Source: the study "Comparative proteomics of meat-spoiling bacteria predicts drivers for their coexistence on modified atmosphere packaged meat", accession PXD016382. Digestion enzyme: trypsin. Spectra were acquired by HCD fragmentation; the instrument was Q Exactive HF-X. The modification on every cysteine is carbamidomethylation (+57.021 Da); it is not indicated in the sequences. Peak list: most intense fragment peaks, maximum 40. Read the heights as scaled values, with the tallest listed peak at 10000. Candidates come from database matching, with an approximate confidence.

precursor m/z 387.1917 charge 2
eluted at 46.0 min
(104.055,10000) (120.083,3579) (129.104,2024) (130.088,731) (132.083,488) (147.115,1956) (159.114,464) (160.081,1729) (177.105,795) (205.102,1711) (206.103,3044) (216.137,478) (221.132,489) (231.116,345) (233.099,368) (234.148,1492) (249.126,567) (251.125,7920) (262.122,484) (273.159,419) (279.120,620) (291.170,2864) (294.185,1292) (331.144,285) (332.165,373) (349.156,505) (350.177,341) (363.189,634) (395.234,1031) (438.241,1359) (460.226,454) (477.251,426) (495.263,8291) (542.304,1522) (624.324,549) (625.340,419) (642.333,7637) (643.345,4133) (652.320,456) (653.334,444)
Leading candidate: MFGFGSK
P(correct): 99%
Molecular formula: C36H52N8O9S
Mass error: +14.3 ppm
Intensity explained: 74%
Backbone bonds with an ion: 6 of 6
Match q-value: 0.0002
Observed mass: 772.369 Da
Order not shown by the fragments: none
Fragment assignments:
  104.055 immonium M
  120.083 immonium F
  129.104 y1-18
  130.088 y1-17
  147.115 y1
  177.105 FG-28 internal
  205.102 FG internal
  216.137 y2-18
  234.148 y2
  251.125 a2
  262.122 GFG internal
  273.159 y3-18
  279.120 b2
  291.170 y3
  349.156 GFGS internal
  438.241 y4
  477.251 y5-18
  495.263 y5
  624.324 y6-18
  642.333 y6